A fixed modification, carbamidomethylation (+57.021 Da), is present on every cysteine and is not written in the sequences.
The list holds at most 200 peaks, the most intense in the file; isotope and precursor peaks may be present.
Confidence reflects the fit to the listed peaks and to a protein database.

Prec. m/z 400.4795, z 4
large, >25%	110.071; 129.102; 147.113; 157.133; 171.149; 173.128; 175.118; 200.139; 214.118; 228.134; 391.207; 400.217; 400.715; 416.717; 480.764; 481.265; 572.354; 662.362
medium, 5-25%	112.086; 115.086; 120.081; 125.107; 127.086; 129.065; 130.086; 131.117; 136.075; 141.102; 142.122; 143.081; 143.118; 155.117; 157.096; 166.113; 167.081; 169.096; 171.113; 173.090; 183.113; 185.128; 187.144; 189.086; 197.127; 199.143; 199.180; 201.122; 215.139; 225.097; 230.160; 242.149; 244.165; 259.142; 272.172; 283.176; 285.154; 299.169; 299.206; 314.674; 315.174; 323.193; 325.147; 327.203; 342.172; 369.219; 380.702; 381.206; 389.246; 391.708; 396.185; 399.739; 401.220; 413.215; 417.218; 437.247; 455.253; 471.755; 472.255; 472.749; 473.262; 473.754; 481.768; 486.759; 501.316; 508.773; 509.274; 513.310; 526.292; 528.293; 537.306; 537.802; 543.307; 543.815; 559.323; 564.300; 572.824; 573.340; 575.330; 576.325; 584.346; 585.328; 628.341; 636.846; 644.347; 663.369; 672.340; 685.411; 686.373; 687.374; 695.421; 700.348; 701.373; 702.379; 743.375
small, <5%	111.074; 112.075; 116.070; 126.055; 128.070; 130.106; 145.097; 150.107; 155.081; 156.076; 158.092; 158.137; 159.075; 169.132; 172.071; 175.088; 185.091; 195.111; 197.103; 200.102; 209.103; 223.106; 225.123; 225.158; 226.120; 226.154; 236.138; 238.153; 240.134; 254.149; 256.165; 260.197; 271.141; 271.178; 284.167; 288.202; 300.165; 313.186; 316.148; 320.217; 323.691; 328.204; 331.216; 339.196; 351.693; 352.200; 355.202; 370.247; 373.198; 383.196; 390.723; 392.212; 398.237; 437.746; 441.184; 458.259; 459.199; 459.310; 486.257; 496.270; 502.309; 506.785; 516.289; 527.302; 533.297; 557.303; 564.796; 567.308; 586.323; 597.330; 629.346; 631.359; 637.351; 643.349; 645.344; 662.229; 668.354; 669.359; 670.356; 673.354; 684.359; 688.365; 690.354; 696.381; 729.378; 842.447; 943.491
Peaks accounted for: 480.764 y8++, 400.217 int(QAIS), 129.102 y1-H2O, 147.113 y1, 481.265 y8++ iso1, 214.118 b3, 537.306 y9++, 572.824 y10++, 115.086 a2, 143.081 b2, 323.193 y5++, 327.203 b4, 299.206 a4, 130.086 y1-NH3, 230.160 y3++, 481.768 y8++ iso2, 472.255 y8-NH3++, 437.247 y7++, 471.755 y8-H2O++, 636.846 y11++, 526.292 b6, 380.702 y6++, 401.220 int(QAIS) iso1, 743.375 y6-NH3, 112.086 immonium R-NH3, 323.691 y5++ iso1, 943.491 y8-NH3, 637.351 y11++ iso1, 256.165 int(AAI), 130.106 y1-H2O iso1, 313.186 int(AIQ), 437.746 y7++ iso1, 328.204 b4 iso1, 459.310 y3, 316.148 int(SLD)
Sequence: AAAIQAISLDADRRK - 0.99
Modifications: none
Chemical formula: C67H119N23O22
Monoisotopic mass: 1597.8900 Da
Precursor error: -0.7 ppm
Backbone bonds with an ion: 11 of 14
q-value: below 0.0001
Protein match: Semaphorin-7A (Sema7a, Q9QUR8)
Position in protein: 460-474
Protein's organism: Mus musculus
Observed mass: 1597.889 Da
Residues whose order the peaks leave open: A11-D12

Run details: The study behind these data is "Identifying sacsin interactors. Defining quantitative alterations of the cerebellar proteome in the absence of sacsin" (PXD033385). Organisms in this study: Homo sapiens and Mus musculus. Sample details: strain: C57BL/6; material: cerebellum; genotype: Sacs knockout; extract: whole tissue lysate (8 M urea); method: Orbitrap Exploris 480. The protein sample was treated with trypsin for digestion. Fragmentation was done with HCD.